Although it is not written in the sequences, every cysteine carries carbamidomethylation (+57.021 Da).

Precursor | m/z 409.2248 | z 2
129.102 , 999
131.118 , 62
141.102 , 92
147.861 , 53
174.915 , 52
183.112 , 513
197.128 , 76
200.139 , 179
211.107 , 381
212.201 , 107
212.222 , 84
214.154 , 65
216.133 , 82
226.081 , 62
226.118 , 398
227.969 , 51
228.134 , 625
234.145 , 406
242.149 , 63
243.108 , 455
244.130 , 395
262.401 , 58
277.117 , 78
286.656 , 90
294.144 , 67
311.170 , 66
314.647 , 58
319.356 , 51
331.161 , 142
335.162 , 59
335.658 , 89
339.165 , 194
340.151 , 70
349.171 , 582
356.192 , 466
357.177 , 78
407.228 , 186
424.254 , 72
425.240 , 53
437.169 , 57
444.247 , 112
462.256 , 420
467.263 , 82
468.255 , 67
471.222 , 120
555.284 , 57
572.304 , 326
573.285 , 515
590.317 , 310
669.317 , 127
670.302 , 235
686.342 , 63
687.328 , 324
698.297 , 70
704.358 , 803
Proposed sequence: LNQIDKS
Assignment confidence: very high
Mods: none; Mass error: +1.1 ppm; Share of listed intensity explained: 63%; Cleavages seen: 5 of 6; Precursor neutral mass: 816.435 Da; Residues whose order the peaks leave open: K6-S7
Assignments: 234.15: y2; 349.17: y3; 462.26: y4; 590.32: y5; 704.36: y6; 228.13: b2; 356.19: b3; 216.13: y2-H2O; 331.16: y3-H2O; 444.25: y4-H2O; 572.30: y5-H2O; 573.29: y5-NH3; 286.66: y5-H2O²⁺; 686.34: y6-H2O; 687.33: y6-NH3; 211.11: b2-NH3; 339.17: b3-NH3; 200.14: a2; 214.15: internal QI-CO; 242.15: internal QI; 243.11: internal NQ; 244.13: internal DK; 357.18: internal QID; 471.22: internal NQID

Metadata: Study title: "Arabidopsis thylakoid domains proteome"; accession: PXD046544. The analysed material came from Arabidopsis thaliana. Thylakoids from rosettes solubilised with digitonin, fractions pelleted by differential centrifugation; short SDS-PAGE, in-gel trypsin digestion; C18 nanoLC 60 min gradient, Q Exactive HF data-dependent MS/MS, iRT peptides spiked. Sample details: strain: Col-0; genotype: wild type; material: thylakoid stroma lamellae fraction. Digestion protease: trypsin. The fragments were produced by HCD.